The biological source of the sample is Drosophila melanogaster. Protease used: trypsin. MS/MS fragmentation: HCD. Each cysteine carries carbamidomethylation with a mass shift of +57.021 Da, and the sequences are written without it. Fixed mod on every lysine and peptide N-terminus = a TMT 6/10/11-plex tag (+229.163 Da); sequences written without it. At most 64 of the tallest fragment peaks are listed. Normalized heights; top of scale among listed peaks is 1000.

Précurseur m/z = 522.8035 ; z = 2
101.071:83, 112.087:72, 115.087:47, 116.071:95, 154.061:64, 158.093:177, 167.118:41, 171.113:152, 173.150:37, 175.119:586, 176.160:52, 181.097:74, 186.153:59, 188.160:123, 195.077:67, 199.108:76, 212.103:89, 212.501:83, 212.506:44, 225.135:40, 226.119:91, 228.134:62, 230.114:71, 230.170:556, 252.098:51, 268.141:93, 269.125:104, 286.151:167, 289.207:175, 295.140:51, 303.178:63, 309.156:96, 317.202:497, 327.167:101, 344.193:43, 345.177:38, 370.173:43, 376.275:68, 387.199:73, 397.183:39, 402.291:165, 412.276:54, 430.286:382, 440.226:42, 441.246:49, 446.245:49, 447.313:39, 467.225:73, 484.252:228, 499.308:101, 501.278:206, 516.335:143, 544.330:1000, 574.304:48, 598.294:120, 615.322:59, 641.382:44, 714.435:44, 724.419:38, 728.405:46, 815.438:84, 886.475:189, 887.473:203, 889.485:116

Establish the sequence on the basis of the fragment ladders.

Precursor record: m/z 522.8035 | charge 2+ | neutral mass 1043.592 Da.

Series: y; read from: C-terminus; start: water plus a proton (19.018):
y1 175.119: +156.101 = R
y2 303.178: +128.059 = Q
y4 501.278: +198.100 = a gap consistent with P + T
y5 615.322: +114.044 = N
y6 728.405: +113.083 = L/I
Mass difference, last y ion to MH+: 316.19 = S with the terminal +229.16

b-ion ladder, read starting at the N-terminus, from a single proton (1.007):
b1 317.202: +316.195 = S with the terminal +229.16
b2 430.286: +113.084 = L/I
b3 544.330: +114.044 = N
b4 641.382: +97.052 = P
How far from the last b ion to MH+ minus water? 385.21 = unidentified residues

Between the cleavages of b 641.382 and y 303.178, by the precursor mass: 101.05 = T

matched_peptide = SINPTQR; calculated_mass = 1043.593 Da. The steps do not tell L from I, so the letters chosen there are not shown by the ladders.

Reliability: very strong
Peak identities: 101.071 (immonium Q), 112.087 (immonium R-NH3), 158.093 (y1-NH3), 171.113 (int(PT-CO)), 175.119 (y1), 181.097 (int(PT-H2O)), 199.108 (int(PT)), 212.103 (int(NP)), 228.134 (int(IN)), 230.114 (int(TQ)), 230.170 (tag ion), 286.151 (y2-NH3), 289.207 (a1), 303.178 (y2), 309.156 (int(PTQ-H2O)), 317.202 (b1), 327.167 (int(PTQ)), 387.199 (y3-NH3), 402.291 (a2), 412.276 (b2-H2O), 430.286 (b2), 484.252 (y4-NH3), 501.278 (y4), 516.335 (a3), 544.330 (b3), 598.294 (y5-NH3), 615.322 (y5), 641.382 (b4), 724.419 (b5-H2O), 728.405 (y6)